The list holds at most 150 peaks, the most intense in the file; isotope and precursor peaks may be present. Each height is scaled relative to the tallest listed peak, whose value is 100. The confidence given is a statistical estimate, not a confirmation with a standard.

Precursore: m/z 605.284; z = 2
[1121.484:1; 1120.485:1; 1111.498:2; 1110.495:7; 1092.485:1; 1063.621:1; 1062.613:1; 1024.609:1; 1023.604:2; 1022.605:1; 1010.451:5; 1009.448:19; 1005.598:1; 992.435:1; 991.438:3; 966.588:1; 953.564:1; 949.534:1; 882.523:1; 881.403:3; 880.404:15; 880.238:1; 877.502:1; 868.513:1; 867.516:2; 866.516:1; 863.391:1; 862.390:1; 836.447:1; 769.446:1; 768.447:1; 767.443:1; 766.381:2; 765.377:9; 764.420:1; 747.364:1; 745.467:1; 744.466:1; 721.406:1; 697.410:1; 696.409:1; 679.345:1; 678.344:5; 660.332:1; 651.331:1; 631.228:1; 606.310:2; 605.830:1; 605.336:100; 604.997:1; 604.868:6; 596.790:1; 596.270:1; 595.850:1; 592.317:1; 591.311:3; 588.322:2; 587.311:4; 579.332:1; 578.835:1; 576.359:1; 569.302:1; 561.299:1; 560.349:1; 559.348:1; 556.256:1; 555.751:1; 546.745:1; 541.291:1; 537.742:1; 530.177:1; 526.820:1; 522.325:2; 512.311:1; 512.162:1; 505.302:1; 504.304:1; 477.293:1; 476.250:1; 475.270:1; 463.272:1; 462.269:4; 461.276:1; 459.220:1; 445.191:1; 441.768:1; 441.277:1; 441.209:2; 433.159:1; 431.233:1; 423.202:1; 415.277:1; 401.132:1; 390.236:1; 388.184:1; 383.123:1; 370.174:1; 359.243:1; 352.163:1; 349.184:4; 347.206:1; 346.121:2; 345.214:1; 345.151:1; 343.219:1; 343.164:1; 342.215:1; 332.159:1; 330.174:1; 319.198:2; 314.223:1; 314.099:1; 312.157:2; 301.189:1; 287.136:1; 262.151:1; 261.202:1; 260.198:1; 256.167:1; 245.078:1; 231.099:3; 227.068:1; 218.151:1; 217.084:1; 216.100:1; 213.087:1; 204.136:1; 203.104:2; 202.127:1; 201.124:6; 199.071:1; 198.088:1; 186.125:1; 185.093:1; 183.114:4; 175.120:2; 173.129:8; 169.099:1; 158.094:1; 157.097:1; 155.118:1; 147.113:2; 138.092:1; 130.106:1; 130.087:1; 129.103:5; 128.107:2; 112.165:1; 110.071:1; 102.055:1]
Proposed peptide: VTEDSSELSSR (secure)
Share of listed intensity explained: 40%; Cleavages seen: 10 of 10; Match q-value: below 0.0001; Protein match: Walker type ATPase (MMP0593, Q6LZN1); Species: Methanococcus maripaludis; Residues whose order the peaks leave open: none
Ions assigned: imm E at 102.055; y1-NH3 at 158.094; a2 at 173.129; y1 at 175.120; b2-H2O at 183.114; internal SE-H2O at 199.071; b2 at 201.124; b2 M+1 at 202.127; internal TE-CO at 203.104; internal TE-H2O at 213.087; internal SE at 217.084; internal ED-H2O at 227.068; internal TE at 231.099; internal ED at 245.078; y2 at 262.151; b3-H2O at 312.157; y3-NH3 at 332.159; y3 at 349.184; internal TEDS at 433.159; b4 at 445.191; y4 at 462.269; y4 M+1 at 463.272; y10-H2O 2+ at 546.745; y10 2+ at 555.751; y10 2+ M+1 at 556.256; y5 at 591.311; y5 M+1 at 592.317; y6-H2O at 660.332; y6 at 678.344; y6 M+1 at 679.345; y7-H2O at 747.364; y7 at 765.377; y7 M+1 at 766.381; y8-H2O at 862.390; y8-H2O M+1 at 863.391; y8 at 880.404; y8 M+1 at 881.403; y9-H2O at 991.438; y9-H2O M+1 at 992.435; y9 at 1009.448; y9 M+1 at 1010.451; y10-H2O at 1092.485; y10 at 1110.495; y10 M+1 at 1111.498
Another precursor seems to contribute: GKGVVAHGELLK/2 at m/z 604.37, with y1 at 147.113; b2 at 186.125; y2 at 260.198; b4 at 342.215; y5 at 559.348; y6 at 696.409; y7 at 767.443; y8 at 866.516; y10 at 1022.605

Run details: The study's record names Nitratidesulfovibrio vulgaris str. Hildenborough and Methanococcus maripaludis S2. Sample details: material: whole cells; medium: CCMA medium, anaerobic, 37 °C; time: stationary phase. Cleaved with trypsin. Mass spectrometer: Orbitrap Exploris 480. Fragmentation method: HCD.